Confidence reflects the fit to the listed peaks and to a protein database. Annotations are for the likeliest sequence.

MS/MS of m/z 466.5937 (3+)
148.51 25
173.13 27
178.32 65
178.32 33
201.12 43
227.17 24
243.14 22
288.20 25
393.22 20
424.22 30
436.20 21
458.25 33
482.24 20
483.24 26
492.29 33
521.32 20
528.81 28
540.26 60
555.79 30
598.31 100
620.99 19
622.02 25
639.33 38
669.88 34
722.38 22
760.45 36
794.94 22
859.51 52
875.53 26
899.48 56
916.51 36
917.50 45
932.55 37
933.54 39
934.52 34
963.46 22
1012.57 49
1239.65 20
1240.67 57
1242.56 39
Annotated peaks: 288.20 = y2 +IR, 875.53 = y7, 932.55 = y8 +G, 760.45 = z6, 859.51 = z7 +V, 555.79 = b10^2, 483.24 = c4, 540.26 = c5 +G, 639.33 = c6 +V, 899.48 = c8 +IF, 1012.57 = c9 +L, 1240.67 = c11 +DI
Proposed peptides: {"RDHGGVIFLDIR": 0.99}
Modified residues: none
Elemental formula: C62H100N20O17
Calculated monoisotopic mass: 1396.7575 Da
Precursor mass error: +1.2 ppm
Intensity explained: 35%
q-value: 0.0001
Order not fixed by the main ion series: R1-G4, I7-F8

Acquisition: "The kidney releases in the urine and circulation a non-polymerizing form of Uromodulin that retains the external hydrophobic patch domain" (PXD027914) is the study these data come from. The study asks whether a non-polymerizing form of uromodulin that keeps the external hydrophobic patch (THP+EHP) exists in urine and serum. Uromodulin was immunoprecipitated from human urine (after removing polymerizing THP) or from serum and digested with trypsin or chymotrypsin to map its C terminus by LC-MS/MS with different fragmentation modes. The peptides come from proteins digested with trypsin. Which fragmentation method? EThcD.